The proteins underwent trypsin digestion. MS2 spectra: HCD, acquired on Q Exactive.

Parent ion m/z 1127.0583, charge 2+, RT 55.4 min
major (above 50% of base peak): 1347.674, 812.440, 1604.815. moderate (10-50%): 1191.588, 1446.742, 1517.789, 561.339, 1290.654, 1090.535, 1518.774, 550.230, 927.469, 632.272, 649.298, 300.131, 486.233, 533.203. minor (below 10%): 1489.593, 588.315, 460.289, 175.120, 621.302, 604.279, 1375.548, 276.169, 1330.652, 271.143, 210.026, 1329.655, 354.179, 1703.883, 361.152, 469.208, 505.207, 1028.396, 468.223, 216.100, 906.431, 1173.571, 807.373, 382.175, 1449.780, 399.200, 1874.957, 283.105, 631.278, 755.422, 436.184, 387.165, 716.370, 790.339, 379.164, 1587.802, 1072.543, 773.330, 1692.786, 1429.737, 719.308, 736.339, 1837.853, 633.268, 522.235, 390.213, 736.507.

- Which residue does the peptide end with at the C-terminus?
  Arginine [R].

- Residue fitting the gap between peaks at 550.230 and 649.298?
  The interval measures 99.068 and matches valine (V), residue mass 99.068.

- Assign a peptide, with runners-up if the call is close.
  YSQGNVSAVGVTYDGH[Carbamidomethyl]TALTR (good, 90%)

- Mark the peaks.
  y1+ 175.120
y2+ 276.169
y4+ 460.289
y5+ 561.339
y6+ 755.422
y7+ 812.440
y8+ 927.469
y9+ 1090.535
y10+ 1191.588
y11+ 1290.654
y12+ 1347.674
y13+ 1446.742
y14+ 1517.789
y15+ 1604.815
y16+ 1703.883
y18+ 1874.957
b3+ 379.164
b4+ 436.184
b5+ 550.230
b6+ 649.298
b7+ 736.339
b8+ 807.373
b9+ 906.431
b16+ 1692.786
y10-H2O+ 1173.571
y12-H2O+ 1329.655
y12-NH3+ 1330.652
y15-NH3+ 1587.802
b3-H2O+ 361.152
b5-NH3+ 533.203
b6-NH3+ 632.272
b7-NH3+ 719.308
b8-NH3+ 790.339
a5+ 522.235
a6+ 621.302
int(SQ) 216.100
int(GNV) 271.143
int(QGN) 300.131
int(SQGN) 387.165
int(QGNV) 399.200

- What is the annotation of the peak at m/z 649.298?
  It is b6+ at m/z 649.298: the first 6 residues (YSQGNV), charge 1+.